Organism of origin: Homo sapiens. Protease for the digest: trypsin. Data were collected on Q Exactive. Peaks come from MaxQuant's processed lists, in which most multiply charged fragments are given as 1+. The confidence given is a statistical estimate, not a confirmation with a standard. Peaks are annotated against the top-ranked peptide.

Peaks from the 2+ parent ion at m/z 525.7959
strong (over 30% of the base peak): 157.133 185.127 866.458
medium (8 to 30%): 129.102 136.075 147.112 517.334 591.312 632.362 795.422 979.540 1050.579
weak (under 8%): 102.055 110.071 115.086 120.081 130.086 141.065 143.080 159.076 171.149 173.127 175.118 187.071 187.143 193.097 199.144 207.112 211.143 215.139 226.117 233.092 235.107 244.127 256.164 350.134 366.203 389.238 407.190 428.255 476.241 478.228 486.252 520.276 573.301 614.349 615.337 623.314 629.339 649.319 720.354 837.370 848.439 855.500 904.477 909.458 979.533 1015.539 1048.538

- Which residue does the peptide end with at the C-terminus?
  Lysine, i.e. K.

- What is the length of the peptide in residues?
  9 residues.

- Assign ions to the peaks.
  imm(E) 102.06, y1-H2O 129.10, y1-NH3 130.09, imm(Y) 136.08, y1 147.11, a2 157.13, b2 185.13, int(AY-CO) 207.11, int(AY) 235.11, int(DK) 244.13, b3 256.16, int(AYD) 350.13, y3 389.24, int(YDK) 407.19, int(AYDK) 478.23, int(DKLE) 486.25, y4 517.33, int(YDKL) 520.28, y5-H2O 614.35, y5-NH3 615.34, y5 632.36, y6 795.42, y7-H2O 848.44, y7 866.46, b8 904.48, y8 979.54, precursor 1050.58

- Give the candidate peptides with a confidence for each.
  ALAYDKLEK 99%

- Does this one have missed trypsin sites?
  The number of missed sites is 1: after K6.

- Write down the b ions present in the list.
  b2, b3 and b8.

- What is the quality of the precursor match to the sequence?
  The theoretical value, m/z 525.7951, yields a relative error of +1.5 ppm.

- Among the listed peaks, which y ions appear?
  y1, y3, y4, y5, y6, y7 and y8.